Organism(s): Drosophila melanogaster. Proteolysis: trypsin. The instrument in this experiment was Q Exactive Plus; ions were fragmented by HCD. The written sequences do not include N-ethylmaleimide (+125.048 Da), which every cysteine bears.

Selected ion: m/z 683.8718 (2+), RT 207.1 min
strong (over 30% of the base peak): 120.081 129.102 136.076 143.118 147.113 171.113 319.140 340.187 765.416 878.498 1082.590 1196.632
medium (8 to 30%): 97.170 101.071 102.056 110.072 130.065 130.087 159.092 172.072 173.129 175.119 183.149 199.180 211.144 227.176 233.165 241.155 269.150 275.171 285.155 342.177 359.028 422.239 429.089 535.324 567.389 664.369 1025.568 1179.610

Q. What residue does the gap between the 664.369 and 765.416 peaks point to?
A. Here the gap is 101.047, a match for threonine (T) with its residue mass of 101.048.

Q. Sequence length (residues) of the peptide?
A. Its length is 12 residues.

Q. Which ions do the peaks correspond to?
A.
- 147.113: y1
- 275.171: y2
- 422.239: y3
- 535.324: y4
- 664.369: y5
- 765.416: y6
- 878.498: y7
- 1025.568: y8
- 1082.590: y9
- 1196.632: y10
- 171.113: b2
- 285.155: b3
- 342.177: b4
- 129.102: y1-H2O
- 130.087: y1-NH3
- 1179.610: y10-NH3
- 143.118: a2
- 172.072: internal NG
- 319.140: internal NGF
- 101.071: imm. Q
- 102.056: imm. E
- 120.081: imm. F

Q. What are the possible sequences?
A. AVNGFLTELFQK
Match probability: 99%